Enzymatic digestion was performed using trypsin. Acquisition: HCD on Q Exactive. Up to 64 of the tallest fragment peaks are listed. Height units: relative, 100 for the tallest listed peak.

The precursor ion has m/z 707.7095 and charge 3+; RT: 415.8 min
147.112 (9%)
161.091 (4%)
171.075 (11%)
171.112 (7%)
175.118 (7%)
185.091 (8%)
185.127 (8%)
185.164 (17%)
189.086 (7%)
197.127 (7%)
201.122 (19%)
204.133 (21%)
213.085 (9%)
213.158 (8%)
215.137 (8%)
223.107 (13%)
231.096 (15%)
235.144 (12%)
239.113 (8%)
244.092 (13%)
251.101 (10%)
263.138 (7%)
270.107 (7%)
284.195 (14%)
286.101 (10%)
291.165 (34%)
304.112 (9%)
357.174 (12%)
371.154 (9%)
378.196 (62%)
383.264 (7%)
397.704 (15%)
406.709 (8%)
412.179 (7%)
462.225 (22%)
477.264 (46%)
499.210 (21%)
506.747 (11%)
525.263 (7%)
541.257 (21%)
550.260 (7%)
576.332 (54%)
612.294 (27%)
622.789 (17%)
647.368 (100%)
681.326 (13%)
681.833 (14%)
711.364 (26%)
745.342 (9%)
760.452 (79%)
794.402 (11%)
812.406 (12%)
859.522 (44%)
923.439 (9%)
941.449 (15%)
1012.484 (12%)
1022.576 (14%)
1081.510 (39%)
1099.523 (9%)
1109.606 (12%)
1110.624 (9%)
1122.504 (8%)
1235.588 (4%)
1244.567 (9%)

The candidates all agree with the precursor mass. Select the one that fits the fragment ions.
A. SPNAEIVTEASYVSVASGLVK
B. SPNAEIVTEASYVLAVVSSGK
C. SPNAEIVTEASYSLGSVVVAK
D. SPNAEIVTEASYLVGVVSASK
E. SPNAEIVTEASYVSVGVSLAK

SPNAEIVTEASYVLAVVSSGK, choice B.

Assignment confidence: confident
Identified fragments:
147.112 → y1
171.112 → AV internal
185.091 → b2
185.127 → LA internal
185.164 → IV-CO internal
201.122 → VT internal
204.133 → y2
213.085 → TE-H2O internal
213.158 → IV internal
223.107 → SY-CO internal
231.096 → TE internal
235.144 → YV-CO internal
251.101 → SY internal
263.138 → YV internal
284.195 → VLA internal
291.165 → y3
378.196 → y4
383.264 → VLAV internal
412.179 → PNAE internal
477.264 → y5
499.210 → b5
525.263 → PNAEI internal
576.332 → y6
612.294 → b6
647.368 → y7
711.364 → b7
760.452 → y8
794.402 → b8-H2O
812.406 → b8
859.522 → y9
923.439 → b9-H2O
941.449 → b9
1012.484 → b10
1022.576 → y10
1081.510 → b11-H2O
1099.523 → b11
1109.606 → y11
1244.567 → b12-H2O